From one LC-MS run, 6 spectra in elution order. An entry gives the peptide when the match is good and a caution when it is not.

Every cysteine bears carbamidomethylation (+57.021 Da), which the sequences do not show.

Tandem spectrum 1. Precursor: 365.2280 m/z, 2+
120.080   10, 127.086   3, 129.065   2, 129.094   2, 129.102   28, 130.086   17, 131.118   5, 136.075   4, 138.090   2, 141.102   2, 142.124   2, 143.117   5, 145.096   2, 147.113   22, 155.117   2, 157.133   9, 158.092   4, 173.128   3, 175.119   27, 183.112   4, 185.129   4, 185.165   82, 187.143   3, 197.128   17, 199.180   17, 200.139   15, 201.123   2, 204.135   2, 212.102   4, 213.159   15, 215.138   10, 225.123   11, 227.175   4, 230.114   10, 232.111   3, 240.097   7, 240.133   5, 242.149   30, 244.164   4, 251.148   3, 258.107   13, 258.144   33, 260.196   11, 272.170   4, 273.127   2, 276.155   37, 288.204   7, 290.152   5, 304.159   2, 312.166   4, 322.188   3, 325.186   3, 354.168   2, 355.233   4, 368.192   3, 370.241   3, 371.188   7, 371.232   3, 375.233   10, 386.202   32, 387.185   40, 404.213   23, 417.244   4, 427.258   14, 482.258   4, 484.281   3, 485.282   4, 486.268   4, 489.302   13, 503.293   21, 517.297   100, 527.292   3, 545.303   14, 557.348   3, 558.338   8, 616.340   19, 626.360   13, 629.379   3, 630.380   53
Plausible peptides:
1. VLADALK (40%)
Observed mass: 728.441 Da
Assigned peaks:
m/z 129.102: y1-H2O
m/z 130.086: y1-NH3
m/z 147.113: y1
m/z 185.165: a2
m/z 213.159: b2
m/z 258.107: int(ADA)
m/z 260.196: y2
m/z 371.188: int(LADA)
m/z 517.297: y5
m/z 630.380: y6

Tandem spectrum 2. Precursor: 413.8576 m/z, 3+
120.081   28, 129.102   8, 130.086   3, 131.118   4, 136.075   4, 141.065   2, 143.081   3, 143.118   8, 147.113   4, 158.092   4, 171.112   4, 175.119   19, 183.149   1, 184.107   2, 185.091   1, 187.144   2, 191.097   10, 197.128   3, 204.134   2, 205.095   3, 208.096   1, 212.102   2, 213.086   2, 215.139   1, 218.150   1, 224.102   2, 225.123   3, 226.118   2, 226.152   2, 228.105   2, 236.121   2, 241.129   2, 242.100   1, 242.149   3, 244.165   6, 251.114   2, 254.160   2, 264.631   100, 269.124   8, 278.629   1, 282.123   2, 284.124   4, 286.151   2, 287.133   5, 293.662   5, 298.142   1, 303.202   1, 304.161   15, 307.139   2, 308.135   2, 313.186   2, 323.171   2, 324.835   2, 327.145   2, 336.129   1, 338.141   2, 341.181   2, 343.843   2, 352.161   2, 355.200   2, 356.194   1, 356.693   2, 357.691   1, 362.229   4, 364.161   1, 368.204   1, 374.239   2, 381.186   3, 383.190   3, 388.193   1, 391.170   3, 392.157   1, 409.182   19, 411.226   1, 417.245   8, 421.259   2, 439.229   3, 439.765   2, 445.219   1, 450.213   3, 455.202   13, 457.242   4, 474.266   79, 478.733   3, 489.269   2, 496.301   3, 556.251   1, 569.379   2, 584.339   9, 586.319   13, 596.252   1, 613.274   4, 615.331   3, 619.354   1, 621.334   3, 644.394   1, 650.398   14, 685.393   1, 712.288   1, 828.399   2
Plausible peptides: unassigned
Observed mass: 1238.551 Da
Several fragments fit a peptide of similar m/z: AAVPDAVGK (2+, m/z 414.23): b2 143.081, y1 147.113, y2 204.134, b3 242.149, y3 303.202, y4 374.239, y5 489.269, y6 586.319

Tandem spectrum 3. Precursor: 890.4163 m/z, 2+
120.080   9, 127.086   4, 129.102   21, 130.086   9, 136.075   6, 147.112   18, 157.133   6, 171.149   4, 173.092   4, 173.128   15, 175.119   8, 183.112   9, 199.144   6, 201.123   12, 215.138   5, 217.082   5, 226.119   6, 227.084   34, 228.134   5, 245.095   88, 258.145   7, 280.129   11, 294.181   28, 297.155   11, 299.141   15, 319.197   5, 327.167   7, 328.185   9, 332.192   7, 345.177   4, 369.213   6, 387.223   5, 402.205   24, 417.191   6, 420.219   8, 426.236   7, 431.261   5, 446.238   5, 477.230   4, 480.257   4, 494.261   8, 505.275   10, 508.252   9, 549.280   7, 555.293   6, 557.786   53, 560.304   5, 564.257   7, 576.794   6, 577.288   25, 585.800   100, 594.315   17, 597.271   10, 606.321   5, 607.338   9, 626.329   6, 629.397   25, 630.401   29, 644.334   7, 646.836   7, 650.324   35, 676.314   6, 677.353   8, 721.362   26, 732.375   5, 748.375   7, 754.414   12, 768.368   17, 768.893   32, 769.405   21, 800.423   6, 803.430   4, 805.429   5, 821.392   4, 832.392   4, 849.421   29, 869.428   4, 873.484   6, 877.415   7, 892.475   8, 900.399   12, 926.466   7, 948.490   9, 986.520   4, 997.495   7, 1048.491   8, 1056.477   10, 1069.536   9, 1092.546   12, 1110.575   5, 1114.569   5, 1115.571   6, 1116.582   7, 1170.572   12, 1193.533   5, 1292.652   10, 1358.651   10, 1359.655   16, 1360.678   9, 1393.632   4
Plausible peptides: none found
Observed mass: 1778.818 Da

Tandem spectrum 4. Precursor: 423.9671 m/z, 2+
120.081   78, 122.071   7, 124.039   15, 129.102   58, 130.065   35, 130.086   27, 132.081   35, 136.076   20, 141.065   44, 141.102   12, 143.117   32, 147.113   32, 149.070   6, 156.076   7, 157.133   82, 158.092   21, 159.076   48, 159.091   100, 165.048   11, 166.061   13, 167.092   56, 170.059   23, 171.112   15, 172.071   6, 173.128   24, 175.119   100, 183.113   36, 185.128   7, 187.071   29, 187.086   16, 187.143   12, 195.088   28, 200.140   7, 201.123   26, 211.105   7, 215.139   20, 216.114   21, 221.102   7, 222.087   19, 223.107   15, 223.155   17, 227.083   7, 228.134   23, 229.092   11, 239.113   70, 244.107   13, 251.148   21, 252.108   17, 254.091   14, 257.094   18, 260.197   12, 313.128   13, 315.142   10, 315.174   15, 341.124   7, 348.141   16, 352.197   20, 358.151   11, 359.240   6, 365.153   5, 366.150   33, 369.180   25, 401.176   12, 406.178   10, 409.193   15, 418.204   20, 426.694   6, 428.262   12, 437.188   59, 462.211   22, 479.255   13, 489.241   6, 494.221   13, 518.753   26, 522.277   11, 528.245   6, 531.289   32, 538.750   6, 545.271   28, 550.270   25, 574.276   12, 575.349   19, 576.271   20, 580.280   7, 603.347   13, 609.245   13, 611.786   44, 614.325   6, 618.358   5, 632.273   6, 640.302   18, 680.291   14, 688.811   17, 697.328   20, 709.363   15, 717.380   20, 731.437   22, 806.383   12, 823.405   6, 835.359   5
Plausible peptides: none found
Observed mass: 845.920 Da

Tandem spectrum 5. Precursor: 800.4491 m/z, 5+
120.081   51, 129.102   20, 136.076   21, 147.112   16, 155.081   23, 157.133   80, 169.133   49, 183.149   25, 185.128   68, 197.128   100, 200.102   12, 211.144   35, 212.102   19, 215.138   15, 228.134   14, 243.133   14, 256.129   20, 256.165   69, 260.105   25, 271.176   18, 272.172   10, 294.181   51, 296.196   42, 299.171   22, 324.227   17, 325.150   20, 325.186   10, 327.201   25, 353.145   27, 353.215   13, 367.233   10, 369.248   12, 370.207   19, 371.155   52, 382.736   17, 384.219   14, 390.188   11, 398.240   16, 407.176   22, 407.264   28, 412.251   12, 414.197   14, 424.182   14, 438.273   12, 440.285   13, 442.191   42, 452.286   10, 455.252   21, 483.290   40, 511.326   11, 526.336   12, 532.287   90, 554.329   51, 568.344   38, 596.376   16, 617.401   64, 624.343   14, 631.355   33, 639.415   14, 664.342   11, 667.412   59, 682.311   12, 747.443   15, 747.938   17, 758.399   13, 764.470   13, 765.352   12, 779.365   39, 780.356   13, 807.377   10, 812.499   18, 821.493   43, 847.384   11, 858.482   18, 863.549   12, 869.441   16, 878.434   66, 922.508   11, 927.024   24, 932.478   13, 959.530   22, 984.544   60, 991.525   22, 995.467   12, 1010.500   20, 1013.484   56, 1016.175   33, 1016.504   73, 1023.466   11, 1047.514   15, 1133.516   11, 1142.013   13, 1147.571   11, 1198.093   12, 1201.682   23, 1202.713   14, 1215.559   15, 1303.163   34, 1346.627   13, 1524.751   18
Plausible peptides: unknown
Observed mass: 3997.209 Da

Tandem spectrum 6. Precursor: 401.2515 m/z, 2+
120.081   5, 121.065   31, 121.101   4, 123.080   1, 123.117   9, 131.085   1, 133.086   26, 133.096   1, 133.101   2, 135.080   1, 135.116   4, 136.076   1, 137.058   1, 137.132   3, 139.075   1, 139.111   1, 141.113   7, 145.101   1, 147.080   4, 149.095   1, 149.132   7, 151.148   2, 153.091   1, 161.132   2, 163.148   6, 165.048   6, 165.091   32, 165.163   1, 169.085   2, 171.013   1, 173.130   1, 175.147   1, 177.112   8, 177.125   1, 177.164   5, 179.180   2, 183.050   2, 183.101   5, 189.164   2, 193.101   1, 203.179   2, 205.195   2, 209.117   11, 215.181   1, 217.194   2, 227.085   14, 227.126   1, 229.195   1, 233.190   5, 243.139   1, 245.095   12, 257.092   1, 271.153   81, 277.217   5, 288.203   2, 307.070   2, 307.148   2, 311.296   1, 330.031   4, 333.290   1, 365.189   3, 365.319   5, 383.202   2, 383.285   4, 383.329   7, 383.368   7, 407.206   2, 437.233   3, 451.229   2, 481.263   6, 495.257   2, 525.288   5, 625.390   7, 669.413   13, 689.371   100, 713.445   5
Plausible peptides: no confident match
Observed mass: 800.488 Da

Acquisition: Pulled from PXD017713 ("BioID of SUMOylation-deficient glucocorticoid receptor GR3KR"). Species: Homo sapiens. Conditions of this sample: strain: Flp-In 293 T-REx; material: cells; genotype: BirA*-GR3KR SUMOylation-deficient glucocorticoid receptor (K277,293,703R), tetracycline-inducible; treatment: dexamethasone; time: 6 h; extract: Strep-Tactin biotin pull-down. Enzyme used for proteolysis: trypsin. Tandem mass spectra were obtained on LTQ Orbitrap Elite by means of HCD fragmentation.